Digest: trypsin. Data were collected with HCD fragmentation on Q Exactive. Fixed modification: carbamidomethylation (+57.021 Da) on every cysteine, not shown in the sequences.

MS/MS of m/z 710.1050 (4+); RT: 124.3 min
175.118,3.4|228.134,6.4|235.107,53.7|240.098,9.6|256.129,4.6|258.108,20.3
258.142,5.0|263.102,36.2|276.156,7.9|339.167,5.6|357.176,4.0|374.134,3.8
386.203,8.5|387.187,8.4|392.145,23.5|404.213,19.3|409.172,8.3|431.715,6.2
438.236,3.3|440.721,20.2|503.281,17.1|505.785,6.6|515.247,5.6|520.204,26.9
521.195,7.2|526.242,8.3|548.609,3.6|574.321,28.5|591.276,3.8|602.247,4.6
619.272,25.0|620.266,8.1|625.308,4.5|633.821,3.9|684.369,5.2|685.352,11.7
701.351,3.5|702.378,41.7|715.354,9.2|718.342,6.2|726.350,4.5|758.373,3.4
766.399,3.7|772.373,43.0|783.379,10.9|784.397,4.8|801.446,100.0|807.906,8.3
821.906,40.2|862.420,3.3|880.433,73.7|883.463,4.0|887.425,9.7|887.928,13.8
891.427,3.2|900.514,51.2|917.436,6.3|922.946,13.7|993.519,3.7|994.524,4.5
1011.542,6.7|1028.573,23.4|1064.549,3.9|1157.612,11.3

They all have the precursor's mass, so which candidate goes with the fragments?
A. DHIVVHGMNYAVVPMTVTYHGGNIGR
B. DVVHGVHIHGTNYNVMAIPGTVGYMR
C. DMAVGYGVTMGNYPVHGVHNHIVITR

B. Matched b and y ions by option: 1 for A, 17 for B and 1 for C.

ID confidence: 99%
Identified fragments: y1 175.118 | int. PGT 256.129 | int. GTV 258.142 | y8-H2O(2+) 431.715 | y8(2+) 440.721 | b14(3+) 515.247 | y4 526.242 | y5 625.308 | b12(2+) 633.821 | b13(2+) 715.354 | y6 726.350 | b14(2+) 772.373 | y7 783.379 | b15(2+) 821.906 | y8-H2O 862.420 | y8 880.433 | b16(2+) 887.425 | b16(2+) 13C 887.928 | b17(2+) 922.946 | y9 993.519 | b9 994.524 | y10 1064.549